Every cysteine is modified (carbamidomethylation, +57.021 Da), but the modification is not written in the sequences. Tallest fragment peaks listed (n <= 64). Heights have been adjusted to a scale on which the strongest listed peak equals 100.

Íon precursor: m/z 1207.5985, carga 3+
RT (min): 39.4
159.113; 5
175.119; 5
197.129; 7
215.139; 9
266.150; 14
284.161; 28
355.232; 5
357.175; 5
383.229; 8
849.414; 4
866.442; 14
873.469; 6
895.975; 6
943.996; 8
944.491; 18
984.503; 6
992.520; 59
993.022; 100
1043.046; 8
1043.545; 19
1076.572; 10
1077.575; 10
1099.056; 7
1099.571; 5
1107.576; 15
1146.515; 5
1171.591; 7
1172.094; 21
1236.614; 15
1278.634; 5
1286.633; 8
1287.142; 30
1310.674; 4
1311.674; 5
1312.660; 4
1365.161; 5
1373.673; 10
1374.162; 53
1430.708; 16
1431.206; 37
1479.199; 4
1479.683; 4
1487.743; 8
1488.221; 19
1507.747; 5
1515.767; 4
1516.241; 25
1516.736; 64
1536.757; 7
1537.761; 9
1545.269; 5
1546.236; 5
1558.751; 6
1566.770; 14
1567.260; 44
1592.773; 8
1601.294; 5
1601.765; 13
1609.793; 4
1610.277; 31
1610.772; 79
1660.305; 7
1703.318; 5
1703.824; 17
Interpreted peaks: -
Proposed peptide: unidentified
Observed mass: 3619.774 Da

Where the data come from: This sample is of Homo sapiens origin. Sample details: strain: HEK-293T; material: cells; genotype: Flag-CDK4 overexpression; treatment: anti-Flag immunoprecipitation; time: 48 h after transfection; extract: Flag M2-agarose pull-down, SDS-PAGE. Enzymatic digestion was performed using trypsin. Instrument: Orbitrap Fusion Lumos; fragmentation: HCD.